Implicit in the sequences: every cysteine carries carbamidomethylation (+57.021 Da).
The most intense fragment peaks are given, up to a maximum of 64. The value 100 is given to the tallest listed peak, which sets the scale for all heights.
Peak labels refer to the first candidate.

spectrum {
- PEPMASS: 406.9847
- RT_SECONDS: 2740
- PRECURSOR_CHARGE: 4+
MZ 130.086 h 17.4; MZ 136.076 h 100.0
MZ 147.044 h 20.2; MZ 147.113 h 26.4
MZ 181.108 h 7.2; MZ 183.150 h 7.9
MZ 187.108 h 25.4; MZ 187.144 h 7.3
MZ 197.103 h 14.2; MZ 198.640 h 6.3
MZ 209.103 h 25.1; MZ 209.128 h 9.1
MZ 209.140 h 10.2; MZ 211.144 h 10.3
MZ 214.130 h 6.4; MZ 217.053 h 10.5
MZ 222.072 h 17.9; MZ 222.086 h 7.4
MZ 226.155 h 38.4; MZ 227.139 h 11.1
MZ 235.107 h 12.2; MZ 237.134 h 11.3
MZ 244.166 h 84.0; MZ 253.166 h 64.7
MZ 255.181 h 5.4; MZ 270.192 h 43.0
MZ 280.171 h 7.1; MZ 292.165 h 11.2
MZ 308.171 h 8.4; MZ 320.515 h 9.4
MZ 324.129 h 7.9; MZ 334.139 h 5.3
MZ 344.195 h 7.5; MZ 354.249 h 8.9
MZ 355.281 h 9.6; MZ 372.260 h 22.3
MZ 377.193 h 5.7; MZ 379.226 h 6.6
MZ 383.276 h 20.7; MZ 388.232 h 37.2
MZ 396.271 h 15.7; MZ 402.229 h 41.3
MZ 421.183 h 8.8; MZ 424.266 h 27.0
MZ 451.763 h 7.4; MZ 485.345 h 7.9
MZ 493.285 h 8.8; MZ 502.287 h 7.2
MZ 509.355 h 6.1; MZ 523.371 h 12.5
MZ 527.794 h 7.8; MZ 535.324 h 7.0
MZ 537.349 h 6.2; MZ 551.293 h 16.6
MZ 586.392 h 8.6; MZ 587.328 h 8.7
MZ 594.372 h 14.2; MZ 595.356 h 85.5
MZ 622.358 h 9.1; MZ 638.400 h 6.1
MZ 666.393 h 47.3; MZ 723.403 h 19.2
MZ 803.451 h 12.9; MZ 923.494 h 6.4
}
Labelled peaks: y1 147.113 | y2 244.166 | y3 372.260 | y4 535.324 | y5 622.358 | y6 723.403 | y8^3 320.515 | y9^3 344.195 | b2 270.192 | b3 383.276 | b5 595.356 | b6 666.393 | b7 803.451 | b7^2 402.229 | b8^2 451.763 | b9^2 502.287 | y1-NH3 130.086 | y2-H2O 226.155 | y2-NH3 227.139 | y3-H2O 354.249 | b2-NH3 253.166 | b9-H2O^2 493.285 | a3 355.281 | a6 638.400 | internal-AH-CO 181.108 | internal-IP-CO 183.150 | internal-AH 209.103 | internal-HV-CO 209.140 | internal-IP 211.144 | internal-HV 237.134 | internal-YK 292.165 | internal-AHV 308.171 | internal-DAH 324.129 | internal-PDAH 421.183 | imm. Y 136.076
Call: LRIPDAHVTSYKPK
Match confidence: 99%
Elemental formula: C74H121N21O20
Calculated monoisotopic mass: 1623.9097 Da
Matched intensity: 71%
From protein: Uncharacterized protein (KK1_018367, A0A151T9S7)
Species: Cajanus cajan
Order not fixed by the main ion series: L1-R2, P4-D5

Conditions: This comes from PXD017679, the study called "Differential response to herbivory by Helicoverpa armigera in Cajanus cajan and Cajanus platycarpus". The sample is from Cajanus cajan. Recorded for this sample: material: leaf. The enzyme used for digestion was trypsin. The instrument in this experiment was Q Exactive HF.